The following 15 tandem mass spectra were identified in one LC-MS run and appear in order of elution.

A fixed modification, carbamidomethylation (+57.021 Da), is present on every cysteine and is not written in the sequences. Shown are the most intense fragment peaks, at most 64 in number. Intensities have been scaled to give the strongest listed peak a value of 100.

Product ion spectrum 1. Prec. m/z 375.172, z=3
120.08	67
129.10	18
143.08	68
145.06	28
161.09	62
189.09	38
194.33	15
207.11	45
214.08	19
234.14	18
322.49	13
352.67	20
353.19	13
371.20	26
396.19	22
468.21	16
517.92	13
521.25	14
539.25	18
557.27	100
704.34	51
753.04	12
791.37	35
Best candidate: STGSSFGEHSK
P(correct): 99%
Not ruled out: n/a
Fragment ions: {"120.08": "F immonium", "129.10": "y1-H2O", "145.06": "int. GS", "161.09": "a2", "189.09": "b2", "234.14": "y2", "352.67": "y6++", "353.19": "y3-H2O", "371.20": "y3", "396.19": "y7++", "468.21": "y9++", "539.25": "y5-H2O", "557.27": "y5", "704.34": "y6", "791.37": "y7"}

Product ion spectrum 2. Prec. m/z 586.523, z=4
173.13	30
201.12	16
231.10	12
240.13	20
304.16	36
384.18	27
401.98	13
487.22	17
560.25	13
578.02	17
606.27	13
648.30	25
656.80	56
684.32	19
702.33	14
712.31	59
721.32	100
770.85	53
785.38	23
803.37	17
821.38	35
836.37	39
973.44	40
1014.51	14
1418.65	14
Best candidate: EKTEDVTVETTHHTSSAGEER
P(correct): 90%
Not ruled out: n/a
Fragment ions: {"173.13": "int. VT-CO", "201.12": "int. VT", "231.10": "int. TE", "240.13": "b2-H2O", "304.16": "y2", "487.22": "y9++", "606.27": "y11++", "648.30": "y6", "656.80": "y12++", "684.32": "b6-H2O", "702.33": "b6", "712.31": "y13-H2O++", "721.32": "y13++", "770.85": "y14++", "803.37": "b7", "821.38": "y15++", "836.37": "y8", "973.44": "y9"}

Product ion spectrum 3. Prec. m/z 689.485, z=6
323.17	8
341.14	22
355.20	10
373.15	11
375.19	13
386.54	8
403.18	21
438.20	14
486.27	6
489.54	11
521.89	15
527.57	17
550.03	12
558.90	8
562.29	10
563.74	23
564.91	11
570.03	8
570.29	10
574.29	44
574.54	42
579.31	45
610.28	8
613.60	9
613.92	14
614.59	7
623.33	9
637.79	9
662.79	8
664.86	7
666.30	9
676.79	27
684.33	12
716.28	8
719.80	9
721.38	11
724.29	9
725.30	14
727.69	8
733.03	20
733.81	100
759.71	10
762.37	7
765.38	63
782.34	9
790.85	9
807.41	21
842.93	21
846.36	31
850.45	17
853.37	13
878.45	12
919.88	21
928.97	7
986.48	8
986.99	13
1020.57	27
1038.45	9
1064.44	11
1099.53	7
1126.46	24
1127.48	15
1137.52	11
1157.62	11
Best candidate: GAHHPEGTSHDPENPQM(ox)PPQDTAAGDNAVHGIGGLHNQPK
P(correct): 90%
Not ruled out: n/a
Fragment ions: {"323.17": "int. PPQ", "341.14": "int. PEN", "355.20": "y3-NH3", "373.15": "int. PQM(ox)", "375.19": "a4", "386.54": "y11+++", "403.18": "b4", "438.20": "int. PENP", "486.27": "y4", "489.54": "b14+++", "521.89": "b15+++", "562.29": "y17+++", "563.74": "b11++", "579.31": "y11++", "610.28": "int. PPQDTA", "613.60": "b17+++", "623.33": "y5", "676.79": "b13++", "721.38": "y14++", "725.30": "b14-NH3++", "733.03": "y22+++", "733.81": "b14++", "765.38": "y23+++", "782.34": "b15++", "807.41": "y16++", "842.93": "y17++", "846.36": "b16++", "850.45": "y8", "878.45": "y18++", "919.88": "b17++", "928.97": "y19++", "986.48": "y20++", "986.99": "y20++ 13C", "1020.57": "y10", "1126.46": "b11", "1157.62": "y11"}

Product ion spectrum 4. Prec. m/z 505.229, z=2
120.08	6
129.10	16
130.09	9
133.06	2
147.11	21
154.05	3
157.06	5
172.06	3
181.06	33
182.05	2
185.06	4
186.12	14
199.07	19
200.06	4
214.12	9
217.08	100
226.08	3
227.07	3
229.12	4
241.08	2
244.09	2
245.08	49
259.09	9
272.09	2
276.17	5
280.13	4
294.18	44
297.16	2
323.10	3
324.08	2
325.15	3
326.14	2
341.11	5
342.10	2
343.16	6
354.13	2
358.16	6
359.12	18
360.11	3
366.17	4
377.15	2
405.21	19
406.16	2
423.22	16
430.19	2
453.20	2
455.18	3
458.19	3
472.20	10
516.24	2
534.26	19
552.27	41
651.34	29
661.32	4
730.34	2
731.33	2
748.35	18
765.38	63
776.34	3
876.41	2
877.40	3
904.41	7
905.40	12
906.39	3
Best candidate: DENVEEFK
P(correct): 99%
Not ruled out: n/a
Fragment ions: {"120.08": "F immonium", "129.10": "y1-H2O", "130.09": "y1-NH3", "147.11": "y1", "186.12": "int. NV-CO", "214.12": "int. NV", "217.08": "a2", "226.08": "int. EN-H2O", "227.07": "b2-H2O", "229.12": "int. VE", "241.08": "int. EE-H2O", "244.09": "int. EN", "245.08": "b2", "259.09": "int. EE", "276.17": "y2-H2O", "294.18": "y2", "325.15": "int. ENV-H2O", "341.11": "b3-H2O", "343.16": "int. ENV", "358.16": "int. VEE", "359.12": "b3", "405.21": "y3-H2O", "406.16": "int. EEF", "423.22": "y3", "430.19": "a4", "458.19": "b4", "472.20": "int. ENVE", "534.26": "y4-H2O", "552.27": "y4", "651.34": "y5", "748.35": "y6-NH3", "765.38": "y6", "876.41": "y7-H2O", "877.40": "y7-NH3"}

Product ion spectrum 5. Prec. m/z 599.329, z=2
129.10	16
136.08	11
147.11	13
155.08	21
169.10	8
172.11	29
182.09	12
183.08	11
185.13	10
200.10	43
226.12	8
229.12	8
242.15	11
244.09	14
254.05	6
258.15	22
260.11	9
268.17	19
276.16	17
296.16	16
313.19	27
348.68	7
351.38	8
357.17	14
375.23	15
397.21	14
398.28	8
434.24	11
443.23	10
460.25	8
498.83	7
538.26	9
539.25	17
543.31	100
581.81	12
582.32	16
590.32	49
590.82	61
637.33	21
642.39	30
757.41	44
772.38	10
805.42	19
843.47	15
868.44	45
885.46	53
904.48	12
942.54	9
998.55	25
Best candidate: QAIQDVPAVEK
P(correct): 99%
Not ruled out: n/a
Fragment ions: {"129.10": "y1-H2O", "147.11": "y1", "169.10": "int. PA", "172.11": "a2", "182.09": "b2-H2O", "183.08": "b2-NH3", "185.13": "int. AI", "200.10": "b2", "242.15": "int. IQ", "244.09": "int. QD", "258.15": "y2-H2O", "268.17": "int. VPA", "276.16": "y2", "296.16": "b3-NH3", "313.19": "b3", "357.17": "int. IQD", "375.23": "y3", "434.24": "y8-H2O++", "443.23": "y8++", "538.26": "b5-H2O", "539.25": "b5-NH3", "543.31": "y5", "590.32": "precursor-H2O++", "590.82": "precursor-NH3++", "637.33": "b6-H2O", "642.39": "y6", "757.41": "y7", "805.42": "b8-H2O", "868.44": "y8-NH3", "885.46": "y8", "904.48": "b9-H2O", "998.55": "y9"}

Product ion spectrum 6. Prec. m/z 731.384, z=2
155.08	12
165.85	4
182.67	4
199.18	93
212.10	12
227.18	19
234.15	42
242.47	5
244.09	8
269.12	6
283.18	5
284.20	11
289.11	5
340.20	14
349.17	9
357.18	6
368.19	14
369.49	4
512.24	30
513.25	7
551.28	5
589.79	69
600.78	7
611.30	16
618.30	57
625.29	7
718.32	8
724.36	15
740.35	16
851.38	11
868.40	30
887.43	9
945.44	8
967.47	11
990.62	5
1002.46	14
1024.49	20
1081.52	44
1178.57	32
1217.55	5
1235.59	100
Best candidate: IIGPGGVQEVYDSK
P(correct): 99%
Not ruled out: n/a
Fragment ions: {"155.08": "int. GP", "199.18": "a2", "212.10": "int. GPG", "227.18": "b2", "234.15": "y2", "269.12": "int. GPGG", "284.20": "b3", "349.17": "y3", "357.18": "int. VQE", "512.24": "y4", "589.79": "y11++", "611.30": "y5", "618.30": "y12++", "740.35": "y6", "851.38": "y7-NH3", "868.40": "y7", "967.47": "y8", "1024.49": "y9", "1081.52": "y10", "1178.57": "y11", "1235.59": "y12"}

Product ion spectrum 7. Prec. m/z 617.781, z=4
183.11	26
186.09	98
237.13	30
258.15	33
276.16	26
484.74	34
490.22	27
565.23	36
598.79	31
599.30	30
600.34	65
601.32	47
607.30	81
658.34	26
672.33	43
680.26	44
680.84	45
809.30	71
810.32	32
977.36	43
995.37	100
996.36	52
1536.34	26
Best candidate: ANIDSPHLHVEFIGEEDCEEK
P(correct): 90%
Not ruled out: n/a
Fragment ions: {"186.09": "b2", "258.15": "y2-H2O", "276.16": "y2", "484.74": "b9-NH3++", "565.23": "y4", "598.79": "b11-NH3++", "607.30": "b11++", "680.26": "y5", "680.84": "b12++", "809.30": "y6", "977.36": "y8-H2O", "995.37": "y8"}

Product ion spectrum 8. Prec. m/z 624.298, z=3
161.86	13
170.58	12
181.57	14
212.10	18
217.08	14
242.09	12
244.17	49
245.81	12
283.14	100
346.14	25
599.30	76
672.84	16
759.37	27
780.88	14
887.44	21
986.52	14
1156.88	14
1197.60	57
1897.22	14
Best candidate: YFDTFPNVQHGYSAPK
P(correct): 90%
Not ruled out: n/a
Fragment ions: {"212.10": "int. PN", "217.08": "int. DT", "244.17": "y2", "283.14": "a2", "599.30": "y11++", "672.84": "y12++", "759.37": "y7", "780.88": "y14++", "887.44": "y8", "986.52": "y9", "1197.60": "y11"}

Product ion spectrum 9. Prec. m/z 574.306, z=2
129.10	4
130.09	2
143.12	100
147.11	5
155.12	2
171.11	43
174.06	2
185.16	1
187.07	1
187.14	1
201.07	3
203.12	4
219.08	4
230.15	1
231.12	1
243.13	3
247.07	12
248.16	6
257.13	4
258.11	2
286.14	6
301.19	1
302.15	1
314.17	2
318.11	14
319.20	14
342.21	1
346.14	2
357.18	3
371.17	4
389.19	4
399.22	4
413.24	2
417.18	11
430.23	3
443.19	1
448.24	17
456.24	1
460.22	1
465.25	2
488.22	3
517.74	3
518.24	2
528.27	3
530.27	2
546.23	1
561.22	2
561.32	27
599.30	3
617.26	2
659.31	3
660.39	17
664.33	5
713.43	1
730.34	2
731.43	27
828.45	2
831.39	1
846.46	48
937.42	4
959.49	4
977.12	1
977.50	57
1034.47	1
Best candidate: AVMDAVIEATK
P(correct): 99%
Not ruled out: n/a
Fragment ions: {"129.10": "y1-H2O", "130.09": "y1-NH3", "143.12": "a2", "147.11": "y1", "171.11": "b2", "187.07": "int. DA", "203.12": "int. VM-CO", "219.08": "int. MD-CO", "230.15": "y2-H2O", "231.12": "int. VM", "243.13": "int. IE", "247.07": "int. MD", "248.16": "y2", "286.14": "int. DAV", "301.19": "y3-H2O", "314.17": "int. IEA", "318.11": "int. MDA", "319.20": "y3", "346.14": "int. VMD", "399.22": "int. DAVI", "413.24": "int. AVIE", "417.18": "b4", "430.23": "y4-H2O", "448.24": "y4", "460.22": "a5", "488.22": "b5", "561.32": "y5", "660.39": "y6", "731.43": "y7", "828.45": "y8-H2O", "846.46": "y8", "959.49": "y9-H2O", "977.50": "y9"}

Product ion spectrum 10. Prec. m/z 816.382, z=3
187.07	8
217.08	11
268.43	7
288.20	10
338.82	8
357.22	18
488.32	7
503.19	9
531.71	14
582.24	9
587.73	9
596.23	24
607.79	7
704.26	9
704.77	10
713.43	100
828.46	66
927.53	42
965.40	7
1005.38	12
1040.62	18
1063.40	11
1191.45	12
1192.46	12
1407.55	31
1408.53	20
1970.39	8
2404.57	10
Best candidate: DTPPAHGDGDEEGELVDPQTVLR
P(correct): 90%
Not ruled out: n/a
Fragment ions: {"187.07": "int. EG", "217.08": "b2", "288.20": "y2", "357.22": "y6++", "488.32": "y4", "704.26": "b14++", "713.43": "y6", "828.46": "y7", "927.53": "y8", "1040.62": "y9", "1407.55": "b14"}

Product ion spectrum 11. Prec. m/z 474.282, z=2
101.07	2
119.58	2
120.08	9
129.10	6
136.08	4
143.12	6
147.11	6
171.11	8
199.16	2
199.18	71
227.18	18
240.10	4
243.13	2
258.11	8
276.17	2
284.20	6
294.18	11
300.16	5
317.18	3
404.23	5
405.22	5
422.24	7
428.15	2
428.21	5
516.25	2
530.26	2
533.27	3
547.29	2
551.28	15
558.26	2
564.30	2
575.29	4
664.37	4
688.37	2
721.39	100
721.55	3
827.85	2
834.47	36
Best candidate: ILGIEQFK
P(correct): 99%
Not ruled out: n/a
Fragment ions: {"101.07": "Q immonium", "120.08": "F immonium", "129.10": "y1-H2O", "143.12": "int. LG-CO", "147.11": "y1", "171.11": "int. LG", "199.18": "a2", "227.18": "b2", "240.10": "int. EQ-H2O", "243.13": "int. IE", "258.11": "int. EQ", "284.20": "b3", "294.18": "y2", "300.16": "int. GIE", "404.23": "y3-H2O", "422.24": "y3", "428.21": "int. GIEQ", "533.27": "y4-H2O", "551.28": "y4", "664.37": "y5", "721.39": "y6", "834.47": "y7"}

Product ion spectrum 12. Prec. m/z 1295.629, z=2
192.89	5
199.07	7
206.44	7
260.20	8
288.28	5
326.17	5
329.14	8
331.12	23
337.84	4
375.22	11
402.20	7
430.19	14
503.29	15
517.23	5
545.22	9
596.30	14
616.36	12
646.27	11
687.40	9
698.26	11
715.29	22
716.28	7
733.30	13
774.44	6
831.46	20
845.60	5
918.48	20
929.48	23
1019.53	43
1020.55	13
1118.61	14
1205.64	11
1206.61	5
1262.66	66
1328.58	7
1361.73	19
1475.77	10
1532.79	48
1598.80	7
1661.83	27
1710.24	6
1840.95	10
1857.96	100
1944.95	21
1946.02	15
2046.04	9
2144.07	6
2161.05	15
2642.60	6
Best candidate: DTNVDTSPVEGNVGSVTSGSALQDLK
P(correct): 99%
Not ruled out: n/a
Fragment ions: {"199.07": "b2-H2O", "260.20": "y2", "329.14": "int. NVD", "331.12": "b3", "375.22": "y3", "402.20": "a4", "430.19": "b4", "503.29": "y4", "545.22": "b5", "596.30": "int. PVEGNV", "616.36": "y5", "646.27": "b6", "687.40": "y6", "715.29": "b7-H2O", "716.28": "b7-NH3", "733.30": "b7", "774.44": "y7", "831.46": "y8", "918.48": "y9", "929.48": "y19++", "1019.53": "y10", "1118.61": "y11", "1205.64": "y12", "1262.66": "y13", "1328.58": "b13", "1361.73": "y14", "1475.77": "y15", "1532.79": "y16", "1661.83": "y17", "1840.95": "y19-NH3", "1857.96": "y19", "2046.04": "y21", "2161.05": "y22"}

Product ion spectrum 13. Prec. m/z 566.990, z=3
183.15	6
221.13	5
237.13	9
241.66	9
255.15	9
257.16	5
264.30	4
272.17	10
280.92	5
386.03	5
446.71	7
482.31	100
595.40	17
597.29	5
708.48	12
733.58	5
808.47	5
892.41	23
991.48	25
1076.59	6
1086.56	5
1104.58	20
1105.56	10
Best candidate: KQNTFSADVLIPLPR
P(correct): 90%
Not ruled out: n/a
Fragment ions: {"241.66": "y4++", "255.15": "y2-NH3", "257.16": "b2", "272.17": "y2", "446.71": "b8++", "482.31": "y4", "595.40": "y5", "708.48": "y6", "892.41": "b8", "991.48": "b9", "1086.56": "b10-H2O", "1104.58": "b10"}

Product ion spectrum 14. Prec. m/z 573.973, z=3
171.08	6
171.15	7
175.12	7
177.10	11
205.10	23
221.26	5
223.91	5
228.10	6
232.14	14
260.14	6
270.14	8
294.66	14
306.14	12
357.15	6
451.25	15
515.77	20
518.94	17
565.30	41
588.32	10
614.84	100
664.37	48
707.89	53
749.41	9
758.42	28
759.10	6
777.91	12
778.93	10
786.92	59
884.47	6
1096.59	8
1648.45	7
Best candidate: FGTSVVVEVVDRAEGR
P(correct): 99%
Not ruled out: n/a
Fragment ions: {"175.12": "y1", "177.10": "a2", "205.10": "b2", "232.14": "y2", "294.66": "y5++", "306.14": "b3", "451.25": "y8++", "515.77": "y9++", "565.30": "y10++", "588.32": "y5", "614.84": "y11++", "664.37": "y12++", "707.89": "y13++", "749.41": "y14-H2O++", "758.42": "y14++", "777.91": "y15-H2O++", "786.92": "y15++", "884.47": "y8-NH3"}

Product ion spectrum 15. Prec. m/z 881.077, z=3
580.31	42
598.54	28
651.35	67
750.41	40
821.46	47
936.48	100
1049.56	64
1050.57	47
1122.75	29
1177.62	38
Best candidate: QYGLSGQDDWENAQIDAVAEYIR
P(correct): 90%
Not ruled out: n/a
Fragment ions: {"580.31": "y4", "651.35": "y5", "750.41": "y6", "821.46": "y7", "936.48": "y8", "1049.56": "y9", "1177.62": "y10"}

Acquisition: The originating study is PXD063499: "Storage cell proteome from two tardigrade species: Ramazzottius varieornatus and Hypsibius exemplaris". The study's record names Ramazzottius varieornatus and Hypsibius exemplaris. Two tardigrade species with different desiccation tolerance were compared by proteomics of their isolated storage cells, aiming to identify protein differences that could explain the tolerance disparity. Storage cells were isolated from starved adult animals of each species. The sample: material: storage cells; treatment: starved 48 h. The peptides result from digestion with trypsin. Acquired on Orbitrap Exploris 480 with HCD.